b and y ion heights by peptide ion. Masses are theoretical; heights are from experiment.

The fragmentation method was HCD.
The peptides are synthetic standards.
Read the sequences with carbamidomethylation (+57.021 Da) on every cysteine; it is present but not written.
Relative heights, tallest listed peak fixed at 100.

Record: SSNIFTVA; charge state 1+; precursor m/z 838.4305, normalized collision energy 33
289.1143/100 (b3)
402.1983/76 (b4)
189.1234/17 (y2)
549.2667/16 (b5)
650.3144/12 (b6)
175.0713/7 (b2)
437.2395/6 (y4)
749.3828/6 (b7)
290.1711/2 (y3)

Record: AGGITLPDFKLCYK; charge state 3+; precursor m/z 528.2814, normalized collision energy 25
642.8365/100 (y10²⁺)
535.7706/98 (y8²⁺)
727.8892/31 (y12²⁺)
756.4000/30 (y13²⁺)
592.3126/22 (y9²⁺)
1070.5339/19 (y8)
129.0659/17 (b2)
429.7307/13 (y6²⁺)
186.0873/12 (b3)
299.1714/11 (b4)
699.3785/9 (y11²⁺)
583.2908/3 (y4)
310.1761/2 (y2)
400.2191/2 (b5)
858.4542/2 (y6)
147.1128/1 (y1)
470.2068/1 (y3)
513.3031/1 (b6)
711.3858/1 (y5)

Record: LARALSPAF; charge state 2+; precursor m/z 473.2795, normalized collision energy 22
780.4727/100 (b8)
166.0863/64 (y1)
612.3828/60 (b6)
390.7400/43 (b8²⁺)
355.2214/39 (b7²⁺)
334.1761/38 (y3)
525.3508/18 (b5)
421.2082/13 (y4)
341.2296/8 (b3)
761.4304/3 (y7)
185.1284/2 (b2)
237.1234/2 (y2)
306.6950/1 (b6²⁺)
832.4676/1 (y8)